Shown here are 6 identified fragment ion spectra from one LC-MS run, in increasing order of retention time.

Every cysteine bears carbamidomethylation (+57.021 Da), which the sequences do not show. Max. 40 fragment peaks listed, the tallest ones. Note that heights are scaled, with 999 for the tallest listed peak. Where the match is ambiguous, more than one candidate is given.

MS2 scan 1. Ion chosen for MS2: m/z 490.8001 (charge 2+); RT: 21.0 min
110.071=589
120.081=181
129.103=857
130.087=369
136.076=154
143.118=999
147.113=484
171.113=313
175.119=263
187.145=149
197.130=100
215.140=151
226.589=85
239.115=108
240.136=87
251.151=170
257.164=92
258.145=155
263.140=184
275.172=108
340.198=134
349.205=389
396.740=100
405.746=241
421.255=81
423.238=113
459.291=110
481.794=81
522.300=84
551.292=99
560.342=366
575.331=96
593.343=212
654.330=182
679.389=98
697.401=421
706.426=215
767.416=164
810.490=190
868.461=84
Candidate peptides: {"GILHTALQK": "very high, 99%"}
Bonds covered: 7 of 8
Neutral mass: 979.586 Da
Stretches of unproven order: G1-I2
Annotation: a2 (143.118) | y1-H2O (129.103) | immonium H (110.071) | y1 (147.113) | y6 (697.401) | y6^2 (349.205) | y1-NH3 (130.087) | y5 (560.342) | b2 (171.113) | y7^2 (405.746) | b7 (706.426) | b6 (593.343) | y7 (810.490) | internal-LH (251.151) | y2-NH3 (258.145) | y6-H2O^2 (340.198) | internal-LHTA (423.238) | y4 (459.291) | y2 (275.172) | internal-HT (239.115) | y7-H2O^2 (396.740) | y6-H2O (679.389) | b6-H2O (575.331) | y2-H2O (257.164) | b5 (522.300) | b4 (421.255) | prec-H2O^2 (481.794)

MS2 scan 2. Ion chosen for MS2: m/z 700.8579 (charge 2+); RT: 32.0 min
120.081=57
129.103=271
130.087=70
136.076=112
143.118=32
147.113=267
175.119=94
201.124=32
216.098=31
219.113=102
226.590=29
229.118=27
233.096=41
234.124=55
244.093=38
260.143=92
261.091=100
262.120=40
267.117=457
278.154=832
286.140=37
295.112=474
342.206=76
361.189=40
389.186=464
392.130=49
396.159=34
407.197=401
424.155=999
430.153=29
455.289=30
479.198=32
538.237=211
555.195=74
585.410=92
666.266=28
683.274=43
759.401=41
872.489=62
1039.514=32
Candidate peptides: {"NEDAVLADQLGQK": "high, 90%"}
Bonds covered: 5 of 12
Neutral mass: 1399.701 Da
Stretches of unproven order: N1-E2, D3-A4, A7-Q12
Annotation: y1-H2O (129.103) | y1 (147.113) | y1-NH3 (130.087) | y8 (872.489) | y7 (759.401) | b2 (244.093) | a2 (216.098) | b4 (430.153)

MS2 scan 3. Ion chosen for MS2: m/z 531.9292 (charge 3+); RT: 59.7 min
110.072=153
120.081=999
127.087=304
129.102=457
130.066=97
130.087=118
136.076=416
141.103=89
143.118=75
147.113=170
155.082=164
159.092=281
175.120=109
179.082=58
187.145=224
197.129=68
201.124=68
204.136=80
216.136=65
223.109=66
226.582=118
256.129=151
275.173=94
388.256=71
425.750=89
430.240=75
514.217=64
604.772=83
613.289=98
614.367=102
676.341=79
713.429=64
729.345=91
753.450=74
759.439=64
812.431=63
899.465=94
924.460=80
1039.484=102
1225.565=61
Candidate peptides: {"GPTIWDTFSHTFGK": "very high, 99%"}
Bonds covered: 8 of 13
Neutral mass: 1592.766 Da
Stretches of unproven order: G1-P2, T7-F8, S9-F12
Annotation: immonium F (120.081) | y1-H2O (129.102) | a2 (127.087) | immonium W (159.092) | y1 (147.113) | b2 (155.082) | immonium H (110.072) | b3 (256.129) | y1-NH3 (130.087) | y9 (1039.484) | y10^2 (613.289) | y10-NH3^2 (604.772) | y8 (924.460) | y2 (204.136) | y6 (676.341) | y10 (1225.565)

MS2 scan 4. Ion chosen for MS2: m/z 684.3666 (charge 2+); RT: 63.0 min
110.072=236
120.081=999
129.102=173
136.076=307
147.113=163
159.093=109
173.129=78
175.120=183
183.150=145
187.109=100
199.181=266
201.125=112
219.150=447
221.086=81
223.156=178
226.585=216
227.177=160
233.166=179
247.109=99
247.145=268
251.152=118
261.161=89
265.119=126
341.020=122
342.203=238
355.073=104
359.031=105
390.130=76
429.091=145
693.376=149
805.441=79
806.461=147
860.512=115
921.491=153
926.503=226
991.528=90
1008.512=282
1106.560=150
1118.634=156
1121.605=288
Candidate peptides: {"FVLSDIYQNLR": "high, 90%"}
Bonds covered: 6 of 10
Neutral mass: 1366.719 Da
Stretches of unproven order: F1-V2, Y7-L10
Annotation: immonium F (120.081) | a2 (219.150) | immonium Y (136.076) | y9 (1121.605) | y8 (1008.512) | b2 (247.145) | y1 (175.120) | y7 (921.491) | y5 (693.376) | y6 (806.461) | internal-LS (201.125) | internal-LS-CO (173.129)

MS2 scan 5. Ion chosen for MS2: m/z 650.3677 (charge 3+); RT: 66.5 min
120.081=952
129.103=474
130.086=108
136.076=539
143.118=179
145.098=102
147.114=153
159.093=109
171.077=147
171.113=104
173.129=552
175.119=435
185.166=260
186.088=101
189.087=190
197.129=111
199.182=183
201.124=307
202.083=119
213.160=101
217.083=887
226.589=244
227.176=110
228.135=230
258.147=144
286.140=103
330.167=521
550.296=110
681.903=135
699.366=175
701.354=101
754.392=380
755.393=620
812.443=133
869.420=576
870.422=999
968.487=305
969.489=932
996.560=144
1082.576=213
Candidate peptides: {"SIGIDTPGLVALLGSHSVGR": "high, 90%"}
Bonds covered: 7 of 19
Neutral mass: 1948.081 Da
Stretches of unproven order: S1-I2, I4-T6, P7-V10, A11-L12, G14-G19
Annotation: a2 (173.129) | y1 (175.119) | b2 (201.124) | y7 (699.366) | b3 (258.147) | y10 (996.560) | y14^2 (681.903) | y8 (812.443)
Apparently also in the isolation window: TDIVDGFFLDR, 2+, precursor 649.33. Ions: b2 (217.083) | b3 (330.167) | y6 (754.392) | y7 (869.420) | y8 (968.487)

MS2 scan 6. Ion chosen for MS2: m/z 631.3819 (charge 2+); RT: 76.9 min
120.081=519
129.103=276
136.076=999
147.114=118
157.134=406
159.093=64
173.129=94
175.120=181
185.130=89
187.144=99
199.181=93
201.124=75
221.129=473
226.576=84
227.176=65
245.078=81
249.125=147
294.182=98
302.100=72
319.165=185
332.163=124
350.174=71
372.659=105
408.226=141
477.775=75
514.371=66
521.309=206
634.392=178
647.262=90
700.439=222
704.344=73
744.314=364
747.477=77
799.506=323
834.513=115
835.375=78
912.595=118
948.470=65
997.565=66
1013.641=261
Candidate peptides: {"TFTIVADILLR": "very high, 99%"}
Bonds covered: 6 of 10
Source protein: Photosystem I assembly protein Ycf3 (ycf3, P61843)
Location: 14-24
Species: Arabidopsis thaliana
Neutral mass: 1260.749 Da
Stretches of unproven order: T1-F2, A6-D7
Annotation: immonium F (120.081) | a2 (221.129) | y7 (799.506) | y9 (1013.641) | y6 (700.439) | y1 (175.120) | b2 (249.125) | b3-H2O (332.163) | y8 (912.595) | b3 (350.174) | y4 (514.371)

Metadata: The sample originates from Arabidopsis thaliana. Experimental condition: strain: Col-0; genotype: wild type; treatment: 15N metabolic labelling. Proteolysis was carried out with trypsin. Instrument and fragmentation method: Orbitrap Exploris 240, HCD.